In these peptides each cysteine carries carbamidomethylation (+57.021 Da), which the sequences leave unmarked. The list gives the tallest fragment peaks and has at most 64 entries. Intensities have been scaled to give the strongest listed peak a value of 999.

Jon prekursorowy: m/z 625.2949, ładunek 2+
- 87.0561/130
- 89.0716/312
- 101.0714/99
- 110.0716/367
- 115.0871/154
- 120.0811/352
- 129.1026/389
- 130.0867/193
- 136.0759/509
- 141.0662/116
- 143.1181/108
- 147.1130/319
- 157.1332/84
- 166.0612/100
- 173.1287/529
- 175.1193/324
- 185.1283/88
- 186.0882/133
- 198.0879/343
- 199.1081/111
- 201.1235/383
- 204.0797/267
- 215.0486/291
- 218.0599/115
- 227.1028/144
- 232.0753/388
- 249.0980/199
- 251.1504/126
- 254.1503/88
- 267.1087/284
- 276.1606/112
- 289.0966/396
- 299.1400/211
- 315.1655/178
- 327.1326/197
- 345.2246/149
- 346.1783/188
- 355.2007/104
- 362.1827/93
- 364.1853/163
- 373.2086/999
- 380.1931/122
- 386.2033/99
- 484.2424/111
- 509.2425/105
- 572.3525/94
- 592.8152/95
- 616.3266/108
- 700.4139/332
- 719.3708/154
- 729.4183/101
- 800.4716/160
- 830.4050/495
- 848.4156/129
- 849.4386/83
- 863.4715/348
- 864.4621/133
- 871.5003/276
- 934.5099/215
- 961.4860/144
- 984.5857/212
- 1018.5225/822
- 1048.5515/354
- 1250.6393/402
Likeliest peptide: ACGLT(fo)FAQPEK
ID confidence: 90%
Modified residues: formylation on T5
Formula: C54H84N14O18S
Calculated mass: 1248.5809 Da
Share of listed intensity explained: 35%
Bonds covered: 6 of 10
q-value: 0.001
Taxon: Sordaria macrospora
Peak assignments:
- 87.0561/130 ?
- 89.0716/312 ?
- 101.0714/99 imm(Q)
- 110.0716/367 ?
- 115.0871/154 ?
- 120.0811/352 imm(F)
- 129.1026/389 y1-H2O
- 130.0867/193 y1-NH3
- 136.0759/509 ?
- 141.0662/116 ?
- 143.1181/108 ?
- 147.1130/319 y1
- 157.1332/84 ?
- 166.0612/100 ?
- 173.1287/529 ?
- 175.1193/324 ?
- 185.1283/88 ?
- 186.0882/133 ?
- 198.0879/343 ?
- 199.1081/111 ?
- 201.1235/383 ?
- 204.0797/267 a2
- 215.0486/291 ?
- 218.0599/115 ?
- 227.1028/144 ?
- 232.0753/388 b2
- 249.0980/199 ?
- 251.1504/126 ?
- 254.1503/88 ?
- 267.1087/284 ?
- 276.1606/112 ?
- 289.0966/396 b3
- 299.1400/211 ?
- 315.1655/178 ?
- 327.1326/197 ?
- 345.2246/149 ?
- 346.1783/188 ?
- 355.2007/104 y3-H2O
- 362.1827/93 ?
- 364.1853/163 ?
- 373.2086/999 y3
- 380.1931/122 ?
- 386.2033/99 ?
- 484.2424/111 y4-NH3
- 509.2425/105 ?
- 572.3525/94 ?
- 592.8152/95 ?
- 616.3266/108 ?
- 700.4139/332 ?
- 719.3708/154 y6
- 729.4183/101 ?
- 800.4716/160 ?
- 830.4050/495 y7-H2O
- 848.4156/129 y7
- 849.4386/83 ?
- 863.4715/348 ?
- 864.4621/133 ?
- 871.5003/276 ?
- 934.5099/215 ?
- 961.4860/144 ?
- 984.5857/212 ?
- 1018.5225/822 y9
- 1048.5515/354 ?
- 1250.6393/402 ?

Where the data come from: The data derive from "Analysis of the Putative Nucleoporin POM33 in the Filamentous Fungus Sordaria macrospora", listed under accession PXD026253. Sample origin: Sordaria macrospora. Conditions of this sample: material: mycelium; medium: biomalt maize medium (BMM), liquid; time: 3 days growth; extract: anti-TagRFP-T pulldown, in-gel tryptic digest. Protease for the digest: trypsin. The spectra were recorded on Q Exactive HF. Peaks come from MaxQuant's processed lists, in which most multiply charged fragments are given as 1+.